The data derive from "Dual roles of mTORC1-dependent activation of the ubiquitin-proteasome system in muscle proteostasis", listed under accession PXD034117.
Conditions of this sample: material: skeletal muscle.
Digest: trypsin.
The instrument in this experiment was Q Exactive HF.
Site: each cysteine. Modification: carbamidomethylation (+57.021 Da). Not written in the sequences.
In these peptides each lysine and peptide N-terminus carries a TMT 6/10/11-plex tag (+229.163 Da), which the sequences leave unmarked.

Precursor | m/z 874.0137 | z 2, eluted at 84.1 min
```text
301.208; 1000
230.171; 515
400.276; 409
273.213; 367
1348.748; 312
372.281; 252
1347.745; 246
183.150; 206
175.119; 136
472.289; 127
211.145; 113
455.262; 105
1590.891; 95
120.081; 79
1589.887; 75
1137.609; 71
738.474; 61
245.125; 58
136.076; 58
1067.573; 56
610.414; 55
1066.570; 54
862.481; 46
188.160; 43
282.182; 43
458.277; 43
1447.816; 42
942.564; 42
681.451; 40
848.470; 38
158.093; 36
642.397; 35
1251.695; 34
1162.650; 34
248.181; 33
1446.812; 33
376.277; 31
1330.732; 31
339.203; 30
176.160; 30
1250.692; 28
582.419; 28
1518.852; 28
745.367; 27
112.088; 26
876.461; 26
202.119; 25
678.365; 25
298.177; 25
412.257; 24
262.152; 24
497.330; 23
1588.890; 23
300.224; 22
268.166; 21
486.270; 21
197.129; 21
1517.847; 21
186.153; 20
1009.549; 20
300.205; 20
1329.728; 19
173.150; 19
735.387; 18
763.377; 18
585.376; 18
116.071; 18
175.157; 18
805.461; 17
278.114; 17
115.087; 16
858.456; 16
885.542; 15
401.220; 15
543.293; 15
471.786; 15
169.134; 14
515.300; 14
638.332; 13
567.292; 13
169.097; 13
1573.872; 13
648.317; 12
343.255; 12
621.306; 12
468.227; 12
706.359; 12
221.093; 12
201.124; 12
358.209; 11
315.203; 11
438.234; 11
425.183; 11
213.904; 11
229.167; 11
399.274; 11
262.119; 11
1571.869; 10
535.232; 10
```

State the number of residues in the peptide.
Peptide length = 15 residues.

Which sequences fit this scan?
1) AVPLAGFGYGLPISR (confident, 99%)

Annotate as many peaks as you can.
112.088 is Imm-R-NH3, 120.081 is Imm-F, 136.076 is Imm-Y, 158.093 is y1-NH3, 169.134 is internal-VP-CO, 175.119 is y1, 183.150 is internal-PL-CO, 197.129 is internal-VP, 201.124 is internal-IS, 211.145 is internal-PL, 221.093 is internal-GY, 230.171 is whole tag, 245.125 is y2-NH3, 262.119 is internal-GFG, 262.152 is y2, 268.166 is internal-GLP, 273.213 is a1, 278.114 is internal-GYG, 282.182 is internal-PLA, 298.177 is internal-PIS, 301.208 is b1, 339.203 is internal-PLAG, 358.209 is y3-NH3, 372.281 is a2, 400.276 is b2, 425.183 is internal-GFGY, 455.262 is y4-NH3, 472.289 is y4, 486.270 is internal-PLAGF, 497.330 is b3, 543.293 is internal-PLAGFG, 582.419 is a4, 585.376 is y5, 610.414 is b4, 642.397 is y6, 681.451 is b5, 738.474 is b6, 805.461 is y7, 862.481 is y8, 885.542 is b7, 942.564 is b8, 1009.549 is y9, 1066.570 is y10, 1067.573 is y10 13C, 1137.609 is y11, 1162.650 is b10, 1250.692 is y12, 1251.695 is y12 13C, 1329.728 is y13-H2O, 1330.732 is y13-H2O 13C, 1347.745 is y13, 1348.748 is y13 13C, 1446.812 is y14, 1447.816 is y14 13C